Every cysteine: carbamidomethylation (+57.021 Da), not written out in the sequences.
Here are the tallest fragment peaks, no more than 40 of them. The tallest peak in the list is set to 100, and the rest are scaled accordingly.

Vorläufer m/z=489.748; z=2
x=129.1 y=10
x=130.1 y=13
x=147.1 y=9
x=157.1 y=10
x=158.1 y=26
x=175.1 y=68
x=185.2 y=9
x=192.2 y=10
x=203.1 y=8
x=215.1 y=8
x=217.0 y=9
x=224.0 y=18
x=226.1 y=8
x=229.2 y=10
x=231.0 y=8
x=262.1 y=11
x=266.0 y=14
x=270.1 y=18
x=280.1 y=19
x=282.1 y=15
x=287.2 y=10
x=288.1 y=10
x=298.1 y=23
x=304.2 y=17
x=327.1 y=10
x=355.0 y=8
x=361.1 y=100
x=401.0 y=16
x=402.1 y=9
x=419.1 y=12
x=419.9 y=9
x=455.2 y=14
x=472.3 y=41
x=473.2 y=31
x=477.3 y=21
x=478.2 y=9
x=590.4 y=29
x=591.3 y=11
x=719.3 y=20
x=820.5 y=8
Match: ASTTSK[Acetyl]ADR
Estimated confidence: 95%
Monoisotopic mass: 977.4778 Da
Assignments:
x=129.1 y=10 unknown
x=130.1 y=13 unknown
x=147.1 y=9 unknown
x=157.1 y=10 y(1)-H2O
x=158.1 y=26 y(1)-NH3
x=175.1 y=68 y(1)
x=185.2 y=9 unknown
x=192.2 y=10 unknown
x=203.1 y=8 unknown
x=215.1 y=8 unknown
x=217.0 y=9 unknown
x=224.0 y=18 unknown
x=226.1 y=8 unknown
x=229.2 y=10 unknown
x=231.0 y=8 unknown
x=262.1 y=11 unknown
x=266.0 y=14 unknown
x=270.1 y=18 unknown
x=280.1 y=19 unknown
x=282.1 y=15 unknown
x=287.2 y=10 unknown
x=288.1 y=10 unknown
x=298.1 y=23 unknown
x=304.2 y=17 unknown
x=327.1 y=10 unknown
x=355.0 y=8 unknown
x=361.1 y=100 y(3) or b(4)
x=401.0 y=16 unknown
x=402.1 y=9 unknown
x=419.1 y=12 unknown
x=419.9 y=9 unknown
x=455.2 y=14 unknown
x=472.3 y=41 unknown
x=473.2 y=31 unknown
x=477.3 y=21 unknown
x=478.2 y=9 unknown
x=590.4 y=29 unknown
x=591.3 y=11 unknown
x=719.3 y=20 y(6)
x=820.5 y=8 y(7)

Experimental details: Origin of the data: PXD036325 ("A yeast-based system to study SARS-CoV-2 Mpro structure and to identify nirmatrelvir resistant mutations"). The study covers Saccharomyces cerevisiae and Caenorhabditis elegans. The sample: strain: BY4741 pdr5 deletion; material: whole-cell lysate; medium: SC-Ura with 2% galactose; time: 6 h galactose induction. Mass spectrometer: Orbitrap Fusion Lumos. Expect fragment mass errors of up to 0.5 m/z.